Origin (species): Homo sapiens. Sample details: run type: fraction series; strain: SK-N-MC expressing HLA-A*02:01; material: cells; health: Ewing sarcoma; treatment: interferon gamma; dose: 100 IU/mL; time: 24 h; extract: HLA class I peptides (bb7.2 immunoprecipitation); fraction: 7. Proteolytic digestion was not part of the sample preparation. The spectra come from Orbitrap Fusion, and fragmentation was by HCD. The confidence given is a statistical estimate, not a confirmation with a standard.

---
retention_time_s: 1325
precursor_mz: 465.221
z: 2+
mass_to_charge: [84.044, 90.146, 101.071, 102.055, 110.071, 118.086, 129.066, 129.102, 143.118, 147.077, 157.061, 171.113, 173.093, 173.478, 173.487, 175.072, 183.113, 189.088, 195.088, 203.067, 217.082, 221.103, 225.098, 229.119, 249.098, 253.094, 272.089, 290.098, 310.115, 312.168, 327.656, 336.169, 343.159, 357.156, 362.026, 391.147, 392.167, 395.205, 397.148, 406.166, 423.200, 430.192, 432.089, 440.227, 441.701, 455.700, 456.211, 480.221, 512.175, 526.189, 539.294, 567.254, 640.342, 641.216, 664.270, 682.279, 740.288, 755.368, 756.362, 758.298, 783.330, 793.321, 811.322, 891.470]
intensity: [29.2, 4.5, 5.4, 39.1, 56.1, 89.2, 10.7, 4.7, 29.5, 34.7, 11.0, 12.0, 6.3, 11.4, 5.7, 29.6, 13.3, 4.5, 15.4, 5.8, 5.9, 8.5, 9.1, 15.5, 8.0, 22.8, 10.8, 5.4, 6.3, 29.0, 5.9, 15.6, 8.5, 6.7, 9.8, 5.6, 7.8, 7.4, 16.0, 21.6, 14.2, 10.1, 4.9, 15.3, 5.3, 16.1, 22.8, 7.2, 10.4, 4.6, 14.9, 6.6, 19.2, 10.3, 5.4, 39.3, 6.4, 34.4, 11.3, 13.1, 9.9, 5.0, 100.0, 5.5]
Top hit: SSDTVQHGV
Match confidence: 99%
Modified residues: none | Molecular formula: C37H60N12O16 | Calculated monoisotopic mass: 928.4250 Da | Bonds covered: 6 of 8 | From protein: COMM domain-containing protein 2 (COMMD2, Q86X83) | Position in protein: 54-62 | Taxon: Homo sapiens
Identified fragments: 84.044: immonium Q-NH3, 101.071: immonium Q, 110.071: immonium H, 118.086: y1, 147.077: a2, 157.061: b2-H2O, 175.072: b2, 272.089: b3-H2O, 290.098: b3, 312.168: y3, 391.147: b4, 423.200: y4-NH3, 440.227: y4, 456.211: precursor-H2O^2, 539.294: y5, 640.342: y6, 755.368: y7